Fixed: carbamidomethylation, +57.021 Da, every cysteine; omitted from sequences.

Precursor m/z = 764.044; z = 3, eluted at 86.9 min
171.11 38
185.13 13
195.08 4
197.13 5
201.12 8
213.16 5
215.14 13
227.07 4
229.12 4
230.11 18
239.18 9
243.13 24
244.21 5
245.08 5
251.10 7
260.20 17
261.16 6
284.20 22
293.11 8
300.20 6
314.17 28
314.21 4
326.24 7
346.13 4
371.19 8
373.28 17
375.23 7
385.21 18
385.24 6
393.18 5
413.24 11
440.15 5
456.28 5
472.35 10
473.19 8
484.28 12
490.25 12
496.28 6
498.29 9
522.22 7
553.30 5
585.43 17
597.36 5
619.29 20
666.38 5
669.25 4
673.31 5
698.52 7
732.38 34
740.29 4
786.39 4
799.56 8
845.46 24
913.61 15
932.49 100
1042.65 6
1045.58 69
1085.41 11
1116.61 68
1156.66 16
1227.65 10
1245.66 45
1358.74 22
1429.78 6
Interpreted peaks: 260.20: y2+ +LK, 373.28: y3+ +L, 472.35: y4+ +V, 585.43: y5+ +L, 698.52: y6+ +I, 799.56: y7+ +T, 913.61: y8+ +N, 1042.65: y9+ +E, 230.11: b2+ +TQ, 393.18: b3+ +Y, 522.22: b4+ +E, 669.25: b5+ +M(+15.99), 740.29: b6+ +A, 1085.41: b9+ +TED
Proposed peptide: TQYEM(+15.99)ATEDYENTILVLLK [confident, 99%]
Elemental formula: C101H160N22O36S; Calculated monoisotopic mass: 2289.1086 Da; Share of listed intensity explained: 16%; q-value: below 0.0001; Protein: Ras GTPase activating protein, putative (EHI_035800, C4LY07); Position in protein: 24-42; Stretches of unproven order: T1-Q2, T7-D9, L18-K19
Another precursor seems to contribute: VALEALSLLEDDLK, charge 2, m/z 764.93; its peaks: 171.11: b2+, 284.20: b3+, 375.23: y3+, 413.24: b4+, 484.28: b5+, 490.25: y4+, 597.36: b6+, 619.29: y5+, 732.38: y6+, 845.46: y7+, 932.49: y8+, 1045.58: y9+, 1116.61: y10+, 1245.66: y11+, 1358.74: y12+, 1429.78: y13+

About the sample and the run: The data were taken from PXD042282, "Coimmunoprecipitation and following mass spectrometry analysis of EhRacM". The specimen is from Entamoeba histolytica HM-1:IMSS. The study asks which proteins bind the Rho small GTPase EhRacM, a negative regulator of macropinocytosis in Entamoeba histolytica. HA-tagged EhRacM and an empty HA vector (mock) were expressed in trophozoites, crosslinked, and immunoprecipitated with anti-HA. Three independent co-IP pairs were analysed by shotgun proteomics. Proteins were subjected to digestion with trypsin. Spectrometer: Orbitrap Fusion Lumos.